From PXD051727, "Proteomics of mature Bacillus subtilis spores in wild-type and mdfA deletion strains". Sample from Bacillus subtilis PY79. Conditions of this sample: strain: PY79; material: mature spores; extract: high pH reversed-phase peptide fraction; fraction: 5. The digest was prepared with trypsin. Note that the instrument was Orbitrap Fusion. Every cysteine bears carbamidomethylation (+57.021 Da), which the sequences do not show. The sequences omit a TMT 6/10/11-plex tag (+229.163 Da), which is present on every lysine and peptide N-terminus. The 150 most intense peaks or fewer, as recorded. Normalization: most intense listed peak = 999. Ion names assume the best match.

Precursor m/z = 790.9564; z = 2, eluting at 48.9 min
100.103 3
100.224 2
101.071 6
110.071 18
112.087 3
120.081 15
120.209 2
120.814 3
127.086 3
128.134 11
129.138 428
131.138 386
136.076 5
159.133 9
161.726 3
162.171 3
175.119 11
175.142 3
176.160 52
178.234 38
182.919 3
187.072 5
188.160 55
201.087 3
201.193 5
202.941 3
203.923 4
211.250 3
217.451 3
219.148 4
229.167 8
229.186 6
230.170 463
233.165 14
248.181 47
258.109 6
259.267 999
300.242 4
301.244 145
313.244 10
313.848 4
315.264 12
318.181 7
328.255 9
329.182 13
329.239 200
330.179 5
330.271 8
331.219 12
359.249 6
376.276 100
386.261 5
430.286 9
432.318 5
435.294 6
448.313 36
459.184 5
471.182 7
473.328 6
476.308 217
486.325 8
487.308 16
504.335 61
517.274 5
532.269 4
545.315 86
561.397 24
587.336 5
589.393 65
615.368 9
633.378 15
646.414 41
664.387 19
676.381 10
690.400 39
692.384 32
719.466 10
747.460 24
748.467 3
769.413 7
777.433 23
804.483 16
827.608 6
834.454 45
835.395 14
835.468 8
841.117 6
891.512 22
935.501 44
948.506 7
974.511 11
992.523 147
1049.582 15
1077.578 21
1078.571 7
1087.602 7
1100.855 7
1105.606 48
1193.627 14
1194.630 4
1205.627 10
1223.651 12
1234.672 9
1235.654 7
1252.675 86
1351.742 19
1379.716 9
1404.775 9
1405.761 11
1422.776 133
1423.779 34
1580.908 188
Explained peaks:
| m/z | ion |
|---|---|
| 376.276 | y1 +K |
| 504.335 | y2 +Q |
| 633.378 | y3 +E |
| 690.400 | y4 +G |
| 777.433 | y5 +S |
| 834.454 | y6 +G |
| 935.501 | y7 +T |
| 992.523 | y8 +G |
| 1105.606 | y9 +I |
| 1252.675 | y10 +F |
| 329.239 | b1 +V |
| 476.308 | b2 +F |
| 589.393 | b3 +I |
| 646.414 | b4 +G |
| 747.460 | b5 +T |
| 804.483 | b6 +G |
| 891.512 | b7 +S |
| 1077.578 | b9 +GE |
| 1205.627 | b10 +Q |
| 359.249 | y1-NH3 |
| 486.325 | y2-H2O |
| 487.308 | y2-NH3 |
| 615.368 | y3-H2O |
| 974.511 | y8-H2O |
| 1087.602 | y9-H2O |
| 1234.672 | y10-H2O |
| 1235.654 | y10-NH3 |
| 301.244 | a1 |
| 448.313 | a2 |
| 561.397 | a3 |
| 719.466 | a5 |
| 1049.582 | a9 |
| 1580.908 | precursor |
| 318.181 | FIG internal |
| 329.182 | IGTG internal |
| 101.071 | immonium Q |
| 120.081 | immonium F |
| 230.170 | cleaved tag |
| 128.134 | reporter ion |
| 129.138 | reporter ion |
| 131.138 | reporter ion |
| 748.467 | b5 iso1 |
Peptide: VFIGTGSGEQK
P(correct): 99%
Modified residues: only the fixed ones | Elemental formula: C65[13C]8H119N15[15N]2O21 | Monoisotopic mass: 1579.8976 Da | Mass error: +0.4 ppm | Matched intensity: 62% | Protein: Glutamate 5-kinase 1 (proB, P39820) | Location: 230-240 | Organism: Bacillus subtilis | Measured neutral mass: 1579.898 Da